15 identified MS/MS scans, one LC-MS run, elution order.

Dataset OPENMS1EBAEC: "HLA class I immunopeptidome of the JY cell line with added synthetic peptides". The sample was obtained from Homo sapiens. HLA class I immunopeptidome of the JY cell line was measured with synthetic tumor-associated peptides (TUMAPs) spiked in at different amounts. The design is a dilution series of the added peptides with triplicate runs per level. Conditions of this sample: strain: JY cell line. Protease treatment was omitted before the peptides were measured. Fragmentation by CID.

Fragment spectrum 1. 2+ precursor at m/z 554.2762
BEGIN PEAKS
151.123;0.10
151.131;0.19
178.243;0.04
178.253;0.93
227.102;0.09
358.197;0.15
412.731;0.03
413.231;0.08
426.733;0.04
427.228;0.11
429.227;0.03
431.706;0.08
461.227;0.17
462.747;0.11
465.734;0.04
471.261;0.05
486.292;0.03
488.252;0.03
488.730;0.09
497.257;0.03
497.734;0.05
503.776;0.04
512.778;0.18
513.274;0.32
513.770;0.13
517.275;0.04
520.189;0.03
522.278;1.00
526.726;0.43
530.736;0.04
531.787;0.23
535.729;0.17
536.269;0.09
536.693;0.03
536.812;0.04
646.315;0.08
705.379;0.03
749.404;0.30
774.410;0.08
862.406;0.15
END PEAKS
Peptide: SVM[+15.9949]KERDNL
Conf.: good
Modified residues: oxidation on M3
Backbone bonds with an ion: 6 of 8
Order not fixed by the main ion series: S1-V2, R6-D7
Identified fragments: y4+ = 517.275, y5+ = 646.315, y6+ = 774.410, y7++ = 461.227, b7+ = 862.406, b7++ = 431.706, b8++ = 488.730, y7-CH4SO++ = 429.227, prec-CH4SO++ = 522.278

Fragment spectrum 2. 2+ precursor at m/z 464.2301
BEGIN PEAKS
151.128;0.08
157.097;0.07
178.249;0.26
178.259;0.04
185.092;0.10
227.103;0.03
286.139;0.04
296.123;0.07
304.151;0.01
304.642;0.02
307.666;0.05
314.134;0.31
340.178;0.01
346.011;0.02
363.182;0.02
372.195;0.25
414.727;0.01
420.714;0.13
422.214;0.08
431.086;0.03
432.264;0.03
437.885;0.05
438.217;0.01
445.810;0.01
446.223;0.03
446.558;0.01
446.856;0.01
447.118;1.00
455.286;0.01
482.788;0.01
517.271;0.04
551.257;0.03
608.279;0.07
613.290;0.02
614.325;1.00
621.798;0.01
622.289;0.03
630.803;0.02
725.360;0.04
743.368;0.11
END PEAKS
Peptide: SPEPGREGV
Conf.: firm
Modified residues: none
Backbone bonds with an ion: 5 of 8
Order not fixed by the main ion series: G5-R6, E7-V9
Identified fragments: y3+ = 304.151, y5+ = 517.271, y6+ = 614.325, y6++ = 307.666, y7+ = 743.368, y8++ = 420.714, b2+ = 185.092, b3+ = 314.134, y7-H2O+ = 725.360, y7-H2O++ = 363.182, b3-H2O+ = 296.123, a2+ = 157.097, a3+ = 286.139, PE internal = 227.103

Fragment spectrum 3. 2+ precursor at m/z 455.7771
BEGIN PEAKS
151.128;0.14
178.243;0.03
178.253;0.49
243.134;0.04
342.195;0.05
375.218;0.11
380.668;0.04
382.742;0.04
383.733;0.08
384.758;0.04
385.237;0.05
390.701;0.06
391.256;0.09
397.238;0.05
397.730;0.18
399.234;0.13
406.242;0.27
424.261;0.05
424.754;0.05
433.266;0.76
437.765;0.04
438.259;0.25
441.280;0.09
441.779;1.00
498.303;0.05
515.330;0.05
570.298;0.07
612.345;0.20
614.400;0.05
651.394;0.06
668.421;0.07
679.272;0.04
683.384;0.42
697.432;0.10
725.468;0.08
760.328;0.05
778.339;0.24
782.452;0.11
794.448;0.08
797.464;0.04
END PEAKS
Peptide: LRGDGLAPL-[-0.9840]
Conf.: good
Modified residues: amidation on the C-terminus
Backbone bonds with an ion: 3 of 8
Order not fixed by the main ion series: R2-L6, P8-L9
Identified fragments: y8+ = 797.464, y8++ = 399.234, b6+ = 612.345, b7+ = 683.384, b7++ = 342.195

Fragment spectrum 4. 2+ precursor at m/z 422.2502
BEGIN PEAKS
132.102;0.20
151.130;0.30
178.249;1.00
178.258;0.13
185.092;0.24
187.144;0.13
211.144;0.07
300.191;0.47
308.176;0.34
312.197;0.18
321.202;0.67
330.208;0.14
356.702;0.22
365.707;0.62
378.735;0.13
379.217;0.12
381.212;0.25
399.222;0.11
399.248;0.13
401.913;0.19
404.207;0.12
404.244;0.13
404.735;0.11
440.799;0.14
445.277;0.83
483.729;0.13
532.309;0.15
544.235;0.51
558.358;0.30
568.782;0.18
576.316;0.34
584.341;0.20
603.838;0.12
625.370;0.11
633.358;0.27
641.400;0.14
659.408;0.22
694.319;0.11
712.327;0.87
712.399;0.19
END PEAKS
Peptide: LPTGAGKSL
Conf.: good
Modified residues: none
Backbone bonds with an ion: 6 of 8
Order not fixed by the main ion series: G4-A5, G6-K7
Identified fragments: y1+ = 132.102, y4+ = 404.244, y6+ = 532.309, y7+ = 633.358, y8++ = 365.707, b2+ = 211.144, b3+ = 312.197, b7+ = 625.370, b8+ = 712.399, b8++ = 356.702, y3-NH3+ = 330.208, y7-H2O++ = 308.176
Further peaks fit a co-eluting peptide: SPTIGKQL [z=2] - b2+ = 185.092, b4+ = 399.222, y4+ = 445.277, y5+ = 558.358, b6+ = 584.341, y6+ = 659.408

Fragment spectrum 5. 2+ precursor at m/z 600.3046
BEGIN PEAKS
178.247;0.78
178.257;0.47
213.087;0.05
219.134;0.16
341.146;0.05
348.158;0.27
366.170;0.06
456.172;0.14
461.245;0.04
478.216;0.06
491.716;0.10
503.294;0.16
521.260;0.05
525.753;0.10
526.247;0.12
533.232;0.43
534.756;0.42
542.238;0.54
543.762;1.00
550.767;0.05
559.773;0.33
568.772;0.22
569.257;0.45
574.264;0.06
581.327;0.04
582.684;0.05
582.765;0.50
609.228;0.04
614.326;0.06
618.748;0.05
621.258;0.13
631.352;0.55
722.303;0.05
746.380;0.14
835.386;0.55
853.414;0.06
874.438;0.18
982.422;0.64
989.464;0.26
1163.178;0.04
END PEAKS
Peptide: LPDQDQRSQL
Conf.: firm
Modified residues: none
Backbone bonds with an ion: 8 of 9
Order not fixed by the main ion series: S8-Q9
Identified fragments: y4+ = 503.294, y5+ = 631.352, y6+ = 746.380, y7+ = 874.438, y8+ = 989.464, y9++ = 543.762, b5+ = 569.257, b7+ = 853.414, b9++ = 534.756, y5-NH3+ = 614.326, b9-H2O++ = 525.753, b9-NH3++ = 526.247, PDQ internal = 341.146, PDQD internal = 456.172

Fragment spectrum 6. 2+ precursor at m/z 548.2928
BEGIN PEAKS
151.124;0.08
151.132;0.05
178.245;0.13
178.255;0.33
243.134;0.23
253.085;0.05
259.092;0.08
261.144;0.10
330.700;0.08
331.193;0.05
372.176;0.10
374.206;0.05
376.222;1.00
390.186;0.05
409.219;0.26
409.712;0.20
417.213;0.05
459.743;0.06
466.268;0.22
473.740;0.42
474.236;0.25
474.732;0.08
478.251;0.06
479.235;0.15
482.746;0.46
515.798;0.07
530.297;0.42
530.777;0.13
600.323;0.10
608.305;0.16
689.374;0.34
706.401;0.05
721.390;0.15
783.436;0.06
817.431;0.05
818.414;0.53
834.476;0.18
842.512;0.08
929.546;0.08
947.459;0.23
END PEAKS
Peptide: QPRNPLEEL
Conf.: firm
Modified residues: none
Backbone bonds with an ion: 4 of 8
Order not fixed by the main ion series: Q1-N4, P5-L6
Identified fragments: y2+ = 261.144, y3+ = 390.186, y5+ = 600.323, b6+ = 706.401, b8++ = 482.746, y2-H2O+ = 243.134, y3-H2O+ = 372.176, b4-H2O+ = 478.251, b4-NH3+ = 479.235, b6-NH3+ = 689.374, b7-H2O+ = 817.431, b7-NH3+ = 818.414, b7-H2O++ = 409.219, b7-NH3++ = 409.712, b8-NH3+ = 947.459, b8-H2O++ = 473.740, b8-NH3++ = 474.236, EE internal = 259.092
Further peaks fit a co-eluting peptide: YPLLKNISM[+15.9949] [z=2] - y2+ = 253.085, b3+ = 374.206, y5+ = 608.305, y6+ = 721.390, y7+ = 834.476, b7+ = 842.512, b8+ = 929.546

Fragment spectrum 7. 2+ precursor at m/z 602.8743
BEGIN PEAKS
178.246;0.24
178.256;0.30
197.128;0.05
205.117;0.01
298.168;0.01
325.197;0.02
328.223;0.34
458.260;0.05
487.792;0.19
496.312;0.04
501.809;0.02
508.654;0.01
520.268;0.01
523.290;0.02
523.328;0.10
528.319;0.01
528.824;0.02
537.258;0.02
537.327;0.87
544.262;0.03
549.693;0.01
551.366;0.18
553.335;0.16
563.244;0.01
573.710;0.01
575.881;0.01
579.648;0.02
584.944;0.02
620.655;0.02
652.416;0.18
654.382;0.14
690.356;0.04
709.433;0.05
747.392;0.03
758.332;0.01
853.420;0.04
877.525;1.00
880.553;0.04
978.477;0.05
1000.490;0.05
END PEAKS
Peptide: APRIITGPAPVL
Conf.: firm
Modified residues: none
Backbone bonds with an ion: 7 of 11
Order not fixed by the main ion series: A1-R3, P8-A9
Identified fragments: y3+ = 328.223, y5+ = 496.312, y6+ = 553.335, y7+ = 654.382, y9+ = 880.553, b3+ = 325.197, b5+ = 551.366, b6+ = 652.416, b7+ = 709.433, b9+ = 877.525, b10++ = 487.792, b11++ = 537.327, b11-H2O++ = 528.319, PV internal = 197.128

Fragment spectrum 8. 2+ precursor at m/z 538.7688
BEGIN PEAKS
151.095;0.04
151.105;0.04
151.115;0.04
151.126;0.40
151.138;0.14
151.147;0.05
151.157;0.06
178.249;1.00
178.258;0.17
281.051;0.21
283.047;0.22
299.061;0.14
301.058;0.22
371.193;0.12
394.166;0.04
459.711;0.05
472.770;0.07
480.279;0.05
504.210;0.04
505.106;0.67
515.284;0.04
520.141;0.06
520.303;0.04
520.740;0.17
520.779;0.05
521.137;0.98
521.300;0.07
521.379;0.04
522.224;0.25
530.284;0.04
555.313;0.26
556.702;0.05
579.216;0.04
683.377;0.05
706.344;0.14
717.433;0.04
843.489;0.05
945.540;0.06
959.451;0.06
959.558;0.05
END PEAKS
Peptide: GLAEALQM[+15.9949]EV
Conf.: good
Modified residues: oxidation on M8
Backbone bonds with an ion: 4 of 9
Order not fixed by the main ion series: G1-E4, A5-L6, M8-E9
Identified fragments: y3+ = 394.166, y4+ = 522.224, y6+ = 706.344, b4+ = 371.193, b6+ = 555.313, b7+ = 683.377, b9+ = 959.451, y4-H2O+ = 504.210

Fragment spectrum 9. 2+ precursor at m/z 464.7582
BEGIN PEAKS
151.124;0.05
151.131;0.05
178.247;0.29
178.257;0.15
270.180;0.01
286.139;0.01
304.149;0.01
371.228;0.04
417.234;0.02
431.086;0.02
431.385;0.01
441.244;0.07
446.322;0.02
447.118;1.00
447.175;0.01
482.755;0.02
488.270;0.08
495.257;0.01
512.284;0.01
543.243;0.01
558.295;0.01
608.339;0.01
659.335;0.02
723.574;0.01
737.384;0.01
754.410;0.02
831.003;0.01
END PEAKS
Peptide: GVLGNALEGV
Conf.: good
Modified residues: none
Backbone bonds with an ion: 5 of 9
Order not fixed by the main ion series: G1-L3, G4-N5, G9-V10
Identified fragments: y3+ = 304.149, y4+ = 417.234, y5+ = 488.270, y7+ = 659.335, b3+ = 270.180, b5+ = 441.244, b6+ = 512.284, b8+ = 754.410, y3-H2O+ = 286.139, b6-NH3+ = 495.257, b7-NH3+ = 608.339, b8-NH3+ = 737.384

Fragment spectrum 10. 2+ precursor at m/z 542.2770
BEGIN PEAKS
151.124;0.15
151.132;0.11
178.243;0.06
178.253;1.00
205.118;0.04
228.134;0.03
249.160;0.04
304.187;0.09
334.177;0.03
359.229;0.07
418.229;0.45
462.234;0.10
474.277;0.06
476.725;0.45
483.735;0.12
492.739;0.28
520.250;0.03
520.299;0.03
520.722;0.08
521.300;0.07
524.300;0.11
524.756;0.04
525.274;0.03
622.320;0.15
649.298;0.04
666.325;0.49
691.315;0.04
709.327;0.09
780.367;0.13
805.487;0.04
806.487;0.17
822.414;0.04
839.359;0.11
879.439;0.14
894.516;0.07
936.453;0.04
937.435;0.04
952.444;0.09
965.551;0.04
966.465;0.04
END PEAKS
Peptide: GLYQGFNVSV
Conf.: firm
Modified residues: none
Backbone bonds with an ion: 6 of 9
Order not fixed by the main ion series: G1-Y3, G5-F6
Identified fragments: y2+ = 205.118, y3+ = 304.187, y4+ = 418.229, y6+ = 622.320, b3+ = 334.177, b4+ = 462.234, b6+ = 666.325, b7+ = 780.367, b8+ = 879.439, b9+ = 966.465, b6-NH3+ = 649.298

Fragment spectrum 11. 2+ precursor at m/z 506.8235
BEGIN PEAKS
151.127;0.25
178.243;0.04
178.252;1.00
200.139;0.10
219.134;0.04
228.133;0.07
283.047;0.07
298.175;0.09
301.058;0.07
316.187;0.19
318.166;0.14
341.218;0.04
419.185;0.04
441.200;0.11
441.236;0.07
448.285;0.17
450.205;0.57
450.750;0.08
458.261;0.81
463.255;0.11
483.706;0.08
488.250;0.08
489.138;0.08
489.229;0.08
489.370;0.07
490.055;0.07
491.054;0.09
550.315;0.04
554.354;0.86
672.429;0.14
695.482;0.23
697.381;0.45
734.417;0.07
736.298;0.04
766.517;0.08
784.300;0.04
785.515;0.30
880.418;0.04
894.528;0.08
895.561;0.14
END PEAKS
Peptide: NLLKLIAEV
Conf.: firm
Modified residues: none
Backbone bonds with an ion: 5 of 8
Order not fixed by the main ion series: N1-L2, K4-I6
Identified fragments: y3+ = 318.166, y6+ = 672.429, y7+ = 785.515, b2+ = 228.133, b3+ = 341.218, b6+ = 695.482, b7+ = 766.517, b8+ = 895.561, b8++ = 448.285, a2+ = 200.139

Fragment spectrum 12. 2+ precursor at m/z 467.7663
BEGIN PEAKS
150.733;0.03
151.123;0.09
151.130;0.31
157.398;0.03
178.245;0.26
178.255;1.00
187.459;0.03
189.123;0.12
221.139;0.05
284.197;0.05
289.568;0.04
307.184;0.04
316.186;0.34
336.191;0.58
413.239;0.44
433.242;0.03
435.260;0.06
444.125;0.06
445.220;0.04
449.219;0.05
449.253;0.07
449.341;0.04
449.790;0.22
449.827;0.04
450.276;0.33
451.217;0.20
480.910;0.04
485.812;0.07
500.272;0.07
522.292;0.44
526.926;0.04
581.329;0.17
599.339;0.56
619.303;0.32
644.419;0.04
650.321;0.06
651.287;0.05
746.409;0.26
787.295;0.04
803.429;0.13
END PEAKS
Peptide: ALVESVFGL
Conf.: firm
Modified residues: none
Backbone bonds with an ion: 6 of 8
Order not fixed by the main ion series: A1-V3
Identified fragments: y2+ = 189.123, y3+ = 336.191, y4+ = 435.260, y5+ = 522.292, b3+ = 284.197, b4+ = 413.239, b5+ = 500.272, b6+ = 599.339, b7+ = 746.409, b8+ = 803.429, b6-H2O+ = 581.329

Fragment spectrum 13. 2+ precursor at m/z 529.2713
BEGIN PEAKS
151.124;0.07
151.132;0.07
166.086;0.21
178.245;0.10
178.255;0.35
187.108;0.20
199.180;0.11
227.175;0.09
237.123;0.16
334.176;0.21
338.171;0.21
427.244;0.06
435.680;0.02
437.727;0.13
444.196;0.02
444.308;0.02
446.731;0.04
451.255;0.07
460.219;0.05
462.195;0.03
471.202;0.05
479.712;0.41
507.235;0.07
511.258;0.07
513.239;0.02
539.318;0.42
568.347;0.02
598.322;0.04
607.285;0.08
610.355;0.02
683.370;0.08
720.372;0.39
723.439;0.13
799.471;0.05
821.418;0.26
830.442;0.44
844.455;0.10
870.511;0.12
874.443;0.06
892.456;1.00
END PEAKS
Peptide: APYQFLTAF
Conf.: firm
Modified residues: none
Backbone bonds with an ion: 5 of 8
Order not fixed by the main ion series: A1-Q4
Identified fragments: y1+ = 166.086, y2+ = 237.123, y3+ = 338.171, y4+ = 451.255, y5+ = 598.322, b4+ = 460.219, b5+ = 607.285, b6+ = 720.372, b7+ = 821.418, b8+ = 892.456, b8-H2O+ = 874.443

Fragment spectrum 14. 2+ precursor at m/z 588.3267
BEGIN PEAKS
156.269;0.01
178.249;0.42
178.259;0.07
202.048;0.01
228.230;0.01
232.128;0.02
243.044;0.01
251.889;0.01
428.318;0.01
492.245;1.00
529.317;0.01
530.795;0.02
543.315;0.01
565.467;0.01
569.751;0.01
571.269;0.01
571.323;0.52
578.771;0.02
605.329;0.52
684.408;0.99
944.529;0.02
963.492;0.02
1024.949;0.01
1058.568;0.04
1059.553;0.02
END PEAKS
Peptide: VLPNFLPYNV
Conf.: firm
Modified residues: none
Backbone bonds with an ion: 5 of 9
Order not fixed by the main ion series: V1-L2, P3-F5, P7-Y8
Identified fragments: y2+ = 232.128, y4+ = 492.245, y5+ = 605.329, y8+ = 963.492, b5+ = 571.323, b6+ = 684.408, b8+ = 944.529, b9+ = 1058.568, y9-NH3+ = 1059.553

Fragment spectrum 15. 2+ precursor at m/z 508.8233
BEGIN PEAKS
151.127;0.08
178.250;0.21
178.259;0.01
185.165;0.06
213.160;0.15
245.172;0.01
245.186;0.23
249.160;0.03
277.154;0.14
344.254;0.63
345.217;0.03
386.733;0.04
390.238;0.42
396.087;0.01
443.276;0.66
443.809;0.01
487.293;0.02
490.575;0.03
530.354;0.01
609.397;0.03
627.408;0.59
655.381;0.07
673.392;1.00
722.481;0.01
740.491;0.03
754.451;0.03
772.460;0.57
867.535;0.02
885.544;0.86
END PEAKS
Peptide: YLLPSVVLL
Conf.: firm
Modified residues: none
Backbone bonds with an ion: 6 of 8
Order not fixed by the main ion series: Y1-L2, S5-V6
Identified fragments: y2+ = 245.186, y3+ = 344.254, y5+ = 530.354, y6+ = 627.408, y7+ = 740.491, b2+ = 277.154, b3+ = 390.238, b4+ = 487.293, b6+ = 673.392, b7+ = 772.460, b8+ = 885.544, y6-H2O+ = 609.397, y7-H2O+ = 722.481, b6-H2O+ = 655.381, b7-H2O+ = 754.451, b8-H2O+ = 867.535, a2+ = 249.160, VL-CO internal = 185.165, VL internal = 213.160